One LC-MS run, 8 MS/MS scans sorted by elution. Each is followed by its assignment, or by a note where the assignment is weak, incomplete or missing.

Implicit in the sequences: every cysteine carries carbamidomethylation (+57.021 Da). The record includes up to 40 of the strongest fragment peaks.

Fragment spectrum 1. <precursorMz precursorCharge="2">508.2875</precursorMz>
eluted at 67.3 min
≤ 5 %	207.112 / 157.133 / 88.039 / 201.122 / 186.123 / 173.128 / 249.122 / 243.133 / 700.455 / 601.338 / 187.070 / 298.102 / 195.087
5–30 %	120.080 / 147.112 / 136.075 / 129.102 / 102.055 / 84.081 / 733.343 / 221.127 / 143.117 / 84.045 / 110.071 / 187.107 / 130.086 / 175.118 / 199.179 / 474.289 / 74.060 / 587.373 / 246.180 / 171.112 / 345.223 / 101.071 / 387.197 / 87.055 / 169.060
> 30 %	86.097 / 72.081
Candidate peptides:
1) EGELIEVVK: 99%
Precursor mass error: +0.7 ppm | Matched intensity: 58% | Cleavages seen: 6 of 8 | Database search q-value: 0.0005 | Species: Sparus aurata
Peak assignments:
L/I immonium	86.10
V immonium	72.08
y1+	147.11
y1-H2O+	129.10
a1+	102.06
K-NH3 immonium	84.08
E-H2O immonium	84.05
y1-NH3+	130.09
y4+	474.29
y5+	587.37
y2+	246.18
b2-H2O+	169.06
internal EL	243.13
y6+	700.46
b2+	187.07
b3-H2O+	298.10

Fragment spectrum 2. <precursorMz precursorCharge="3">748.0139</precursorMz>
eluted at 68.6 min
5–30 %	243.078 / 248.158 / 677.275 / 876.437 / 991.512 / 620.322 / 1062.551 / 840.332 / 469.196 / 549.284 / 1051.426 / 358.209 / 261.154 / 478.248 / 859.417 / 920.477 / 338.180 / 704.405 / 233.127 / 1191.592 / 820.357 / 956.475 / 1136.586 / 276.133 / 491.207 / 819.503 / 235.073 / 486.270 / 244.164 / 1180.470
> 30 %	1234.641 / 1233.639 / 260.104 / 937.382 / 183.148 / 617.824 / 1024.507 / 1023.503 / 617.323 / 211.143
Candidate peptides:
1) ISHLGPVSEAAENPYGEDDNK: 99%
Precursor mass error: +0.6 ppm | Matched intensity: 22% | Cleavages seen: 11 of 20 | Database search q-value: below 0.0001 | Species: Sparus aurata
Peak assignments:
y8+	937.38
y6+	677.28
b10+	991.51
b11+	1062.55
y7+	840.33
y8++	469.20
y9+	1051.43
y2+	261.15
b9+	920.48
b3+	338.18
b7+	704.41
b12+	1191.59
y4+	491.21
y10+	1180.47
Apparently also in the isolation window: MQPIFQQAATETK (2+, m/z 746.88): y2+ 248.16, b2+ 260.10, y4+ 478.25, y5+ 549.28, y6+ 620.32, y8+ 876.44, y9+ 1023.50, y10+ 1136.59, y11+ 1233.64

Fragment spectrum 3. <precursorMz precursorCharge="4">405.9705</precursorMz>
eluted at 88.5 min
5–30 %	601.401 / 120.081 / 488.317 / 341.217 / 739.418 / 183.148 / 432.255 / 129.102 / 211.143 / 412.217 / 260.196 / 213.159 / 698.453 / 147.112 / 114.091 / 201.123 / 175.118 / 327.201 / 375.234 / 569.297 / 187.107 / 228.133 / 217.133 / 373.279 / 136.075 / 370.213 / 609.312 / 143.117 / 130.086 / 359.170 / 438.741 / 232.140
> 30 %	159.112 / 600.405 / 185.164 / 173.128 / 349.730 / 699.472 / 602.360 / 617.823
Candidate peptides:
1) SVTVPFNHHGISIGR: 99%
Precursor mass error: -0.2 ppm | Matched intensity: 34% | Cleavages seen: 9 of 14 | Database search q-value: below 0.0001
Peak assignments:
a2+	159.11
y6+	602.36
y11++	617.82
F immonium	120.08
y7+	739.42
y4+	432.26
y11+++	412.22
y1+	175.12
y10++	569.30
b2+	187.11
y7++	370.21
y11-NH3++	609.31
internal PFN	359.17
y8++	438.74
y2+	232.14
Apparently also in the isolation window: LVNLLLK (2+, m/z 406.78): y1+ 147.11, b2+ 213.16, y2+ 260.20, b3+ 327.20, y3+ 373.28, y5+ 600.41, y6+ 699.47

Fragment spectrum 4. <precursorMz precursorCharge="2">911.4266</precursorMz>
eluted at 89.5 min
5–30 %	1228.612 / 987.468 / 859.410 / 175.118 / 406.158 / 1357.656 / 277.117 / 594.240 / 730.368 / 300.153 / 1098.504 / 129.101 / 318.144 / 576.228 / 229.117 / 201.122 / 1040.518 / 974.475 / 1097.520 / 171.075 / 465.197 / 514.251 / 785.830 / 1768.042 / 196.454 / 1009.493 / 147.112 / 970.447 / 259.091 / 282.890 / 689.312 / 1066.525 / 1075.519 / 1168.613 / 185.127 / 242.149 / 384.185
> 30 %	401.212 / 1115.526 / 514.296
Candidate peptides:
1) STFEEIQQETDIPER: 99%
Precursor mass error: -2.3 ppm | Matched intensity: 79% | Cleavages seen: 9 of 14 | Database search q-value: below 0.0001 | Species: Sparus aurata
Peak assignments:
y3+	401.21
y9+	1115.53
y4+	514.30
y10+	1228.61
y8+	987.47
y7+	859.41
y1+	175.12
internal FEE	406.16
y11+	1357.66
internal FE	277.12
b5+	594.24
y6+	730.37
y9-NH3+	1098.50
b3-H2O+	318.14
b5-H2O+	576.23
internal DI	229.12
internal DI-CO	201.12
y9-H2O+	1097.52
b2-H2O+	171.08
b4+	465.20
y8-NH3+	970.45
internal EE	259.09
b6-H2O+	689.31
internal IQ	242.15
y3-NH3+	384.19

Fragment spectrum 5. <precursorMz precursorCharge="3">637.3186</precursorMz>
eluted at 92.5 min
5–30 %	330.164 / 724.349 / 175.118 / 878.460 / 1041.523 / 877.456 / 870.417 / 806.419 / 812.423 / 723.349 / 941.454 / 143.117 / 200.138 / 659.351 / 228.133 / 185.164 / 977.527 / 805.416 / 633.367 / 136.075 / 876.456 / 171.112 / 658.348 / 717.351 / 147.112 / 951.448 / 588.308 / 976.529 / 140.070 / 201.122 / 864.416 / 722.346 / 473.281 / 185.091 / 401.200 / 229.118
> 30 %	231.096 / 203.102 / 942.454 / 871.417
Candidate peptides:
1) AVIRENEFSFEDNAIR: 99%
Precursor mass error: +0.5 ppm | Matched intensity: 19% | Cleavages seen: 8 of 15 | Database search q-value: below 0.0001 | Species: Sparus aurata
Peak assignments:
y1+	175.12
y14++	870.42
b7+	812.42
a2+	143.12
b2+	171.11
y6+	717.35
y8+	951.45
y5+	588.31
y7+	864.42
y4+	473.28

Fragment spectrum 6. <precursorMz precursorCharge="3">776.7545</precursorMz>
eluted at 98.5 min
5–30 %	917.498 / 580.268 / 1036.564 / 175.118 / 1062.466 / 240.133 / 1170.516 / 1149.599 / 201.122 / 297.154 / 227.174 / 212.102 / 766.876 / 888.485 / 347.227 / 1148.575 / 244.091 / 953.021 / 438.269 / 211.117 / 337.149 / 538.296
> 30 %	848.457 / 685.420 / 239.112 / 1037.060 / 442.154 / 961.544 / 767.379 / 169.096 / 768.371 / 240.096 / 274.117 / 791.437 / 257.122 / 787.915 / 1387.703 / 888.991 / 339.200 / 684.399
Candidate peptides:
1) QQPAAGPPIGSHNQFIPLQVTK: 90%
Precursor mass error: +1.3 ppm | Matched intensity: 39% | Cleavages seen: 5 of 21 | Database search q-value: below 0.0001 | Species: Sparus aurata
Peak assignments:
y6+	685.42
b2-H2O+	239.11
y20++ isotope	1037.06
b2-NH3+	240.10
y14++	791.44
b2+	257.12
y16++ isotope	888.99
internal PLQ	339.20
y20++	1036.56
internal PAA	240.13
internal QPA	297.15
y16++	888.49
y3+	347.23
internal PLQV	438.27
b3-NH3+	337.15

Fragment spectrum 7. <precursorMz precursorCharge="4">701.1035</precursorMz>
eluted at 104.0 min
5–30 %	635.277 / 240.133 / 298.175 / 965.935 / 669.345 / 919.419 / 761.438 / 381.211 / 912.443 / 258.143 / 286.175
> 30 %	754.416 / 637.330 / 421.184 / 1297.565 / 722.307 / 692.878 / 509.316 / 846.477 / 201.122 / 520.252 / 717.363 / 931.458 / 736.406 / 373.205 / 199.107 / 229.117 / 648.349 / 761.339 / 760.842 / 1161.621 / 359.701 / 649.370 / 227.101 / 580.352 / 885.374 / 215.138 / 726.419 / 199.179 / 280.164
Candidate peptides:
1) RIPAAASSPLSTSMDGTNLDVSHFQAK: 60%
Peak assignments:
b8+	754.42
b5+	509.32
y2-NH3+	201.12
y6+	717.36
y8+	931.46
b8-H2O+	736.41
b7-H2O+	649.37
b6+	580.35
a8+	726.42
internal SPL-H2O	280.16
internal PAA	240.13
internal SPL	298.18
y17++	919.42
Apparently also in the isolation window: IDPTVTMMQVEEKPDVTYSDVGGCK (4+, m/z 700.58): b2+ 229.12, y4+ 421.18, y5+ 520.25, y6+ 635.28, y7+ 722.31, y8+ 885.37, y12+ 1297.57

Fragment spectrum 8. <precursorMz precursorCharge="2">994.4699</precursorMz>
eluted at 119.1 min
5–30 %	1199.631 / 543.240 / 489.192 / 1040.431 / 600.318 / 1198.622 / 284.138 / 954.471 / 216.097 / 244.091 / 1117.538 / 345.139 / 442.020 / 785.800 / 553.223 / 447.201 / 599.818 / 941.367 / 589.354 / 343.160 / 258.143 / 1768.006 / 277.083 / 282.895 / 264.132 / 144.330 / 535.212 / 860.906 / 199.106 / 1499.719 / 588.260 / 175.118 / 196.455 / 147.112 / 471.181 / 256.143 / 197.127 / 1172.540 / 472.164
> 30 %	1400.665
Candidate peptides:
1) GSTNEVPWYYSDEVLTK: 90%
Precursor mass error: +2.1 ppm | Matched intensity: 44% | Cleavages seen: 6 of 16 | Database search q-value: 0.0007 | Species: Sparus aurata
Peak assignments:
y11+	1400.67
b5+	489.19
y8+	954.47
y9+	1117.54
internal TNE	345.14
internal PWY	447.20
y5+	589.35
internal NEV	343.16
y12+	1499.72
b6+	588.26
y1+	147.11
b5-H2O+	471.18
b5-NH3+	472.16

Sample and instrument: The sample was prepared from Sparus aurata. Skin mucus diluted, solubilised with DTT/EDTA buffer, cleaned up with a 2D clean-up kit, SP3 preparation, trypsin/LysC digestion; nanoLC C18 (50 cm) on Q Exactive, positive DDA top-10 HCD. Sample details: material: skin mucus; treatment: hypoxia. Proteolytic enzyme: trypsin. Data were collected on Q Exactive.